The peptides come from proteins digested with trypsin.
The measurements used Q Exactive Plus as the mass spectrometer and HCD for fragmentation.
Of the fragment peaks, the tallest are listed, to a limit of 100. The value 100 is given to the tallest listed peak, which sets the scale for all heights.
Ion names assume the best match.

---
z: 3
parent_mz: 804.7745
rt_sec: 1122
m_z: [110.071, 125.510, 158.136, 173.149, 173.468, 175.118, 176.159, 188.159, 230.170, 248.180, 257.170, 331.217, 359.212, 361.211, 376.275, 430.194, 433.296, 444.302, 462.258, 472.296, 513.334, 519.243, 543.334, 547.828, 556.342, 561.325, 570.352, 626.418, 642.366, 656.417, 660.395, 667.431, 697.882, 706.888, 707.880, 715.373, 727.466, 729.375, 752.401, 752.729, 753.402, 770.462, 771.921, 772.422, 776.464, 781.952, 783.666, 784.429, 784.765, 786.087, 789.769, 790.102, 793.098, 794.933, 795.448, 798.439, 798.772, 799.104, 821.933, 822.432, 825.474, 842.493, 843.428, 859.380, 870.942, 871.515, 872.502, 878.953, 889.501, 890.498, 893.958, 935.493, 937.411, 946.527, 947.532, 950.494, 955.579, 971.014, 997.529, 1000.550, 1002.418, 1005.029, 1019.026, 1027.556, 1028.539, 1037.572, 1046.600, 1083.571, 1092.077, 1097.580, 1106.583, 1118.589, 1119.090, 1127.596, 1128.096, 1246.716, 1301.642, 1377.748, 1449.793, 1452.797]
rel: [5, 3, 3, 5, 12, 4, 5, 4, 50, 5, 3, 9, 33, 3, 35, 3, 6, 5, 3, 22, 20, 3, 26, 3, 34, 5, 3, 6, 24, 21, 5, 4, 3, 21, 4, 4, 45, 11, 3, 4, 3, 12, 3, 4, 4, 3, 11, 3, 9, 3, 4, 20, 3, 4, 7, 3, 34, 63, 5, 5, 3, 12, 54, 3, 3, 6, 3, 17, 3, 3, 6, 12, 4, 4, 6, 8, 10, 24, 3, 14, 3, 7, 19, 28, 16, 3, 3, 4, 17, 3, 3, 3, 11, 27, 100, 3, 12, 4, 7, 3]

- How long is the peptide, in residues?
  17 residues long.

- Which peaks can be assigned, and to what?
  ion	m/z
y1 +K(+229.16)	376.275
y2 +H	513.334
y2^2+	257.170
y3 +L	626.418
y4 +T	727.466
y5 +D	842.493
y6 +I	955.579
y7^2+ +R	556.342
y9^2+ +GD	642.366
y10^2+ +E	706.888
y12^2+ +TE	821.933
y13^2+ +N	878.953
y14^2+ +I	935.493
y15^2+ +A	971.014
y16^2+ +I	1027.556
b1 +(+229.16)-E	359.212
b2 +I	472.296
b3 +A	543.334
b4 +I	656.417
b5 +N	770.462
b6 +T	871.515
b7 +E	1000.550
b10 +EGD	1301.642
b11^2+ +R	729.375
b13^2+ +ID	843.428
b14^2+ +T	893.958
b15^2+ +L	950.494
b16^2+ +H	1019.026
y5-NH3	825.474
y7-NH3^2+	547.828
y10-H2O^2+	697.882
a1	331.217
a2	444.302
precursor-H2O^3+	798.772
precursor-NH3^3+	799.104
Imm-H	110.071
intact tag	230.170
y12^2+ isotope	822.432

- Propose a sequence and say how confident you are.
  (+229.16)-EIAINTEEGDRIDTLHK(+229.16)
Posterior probability: 99%

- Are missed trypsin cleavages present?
  Cleavage did not occur after R11; the total is 1.

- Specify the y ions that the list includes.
  y1, y2, y3, y4, y5, y6, y7, y9, y10, y12, y13, y14, y15 and y16.

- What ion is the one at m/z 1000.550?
  m/z 1000.550, ion b7, the first 7 residues (EIAINTE), charge 1+.